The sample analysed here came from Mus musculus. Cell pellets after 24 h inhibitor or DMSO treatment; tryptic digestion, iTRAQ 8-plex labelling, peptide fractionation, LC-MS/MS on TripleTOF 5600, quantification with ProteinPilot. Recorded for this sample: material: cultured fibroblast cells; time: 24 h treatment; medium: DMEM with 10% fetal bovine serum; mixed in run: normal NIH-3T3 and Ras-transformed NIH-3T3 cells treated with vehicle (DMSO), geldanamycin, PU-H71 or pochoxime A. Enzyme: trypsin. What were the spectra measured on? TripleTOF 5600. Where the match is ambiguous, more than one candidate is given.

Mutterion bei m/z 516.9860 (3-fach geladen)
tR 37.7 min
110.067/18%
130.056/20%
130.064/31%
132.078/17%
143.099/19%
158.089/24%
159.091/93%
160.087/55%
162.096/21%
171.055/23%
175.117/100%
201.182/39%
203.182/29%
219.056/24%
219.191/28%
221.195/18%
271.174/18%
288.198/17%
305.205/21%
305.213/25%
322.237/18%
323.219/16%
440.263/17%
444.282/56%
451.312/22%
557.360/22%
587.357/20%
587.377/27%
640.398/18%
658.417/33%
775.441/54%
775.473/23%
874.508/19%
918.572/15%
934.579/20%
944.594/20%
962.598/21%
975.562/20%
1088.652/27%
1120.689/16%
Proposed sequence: (itraq8)-RLTVSTWLLR (firm, 99%)
Calculated monoisotopic mass: 1547.9455 Da
Precursor error: -6.0 ppm
Intensity explained: 46%
Bonds covered: 7 of 9
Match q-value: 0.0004
From protein: Lysophosphatidic acid receptor 1 (Lpar1, P61793)
Protein positions: 115-124
Order not fixed by the main ion series: S5-T6, W7-L8
Fragment annotation: 158.089 (y1-17), 159.091 (imm W), 175.117 (y1), 271.174 (y2-17), 288.198 (y2), 305.213 (whole tag), 557.360 (b2-17), 587.357 (y4), 658.417 (b3-17), 775.441 (y6), 874.508 (y7), 944.594 (b6-18), 962.598 (b6), 975.562 (y8), 1088.652 (y9)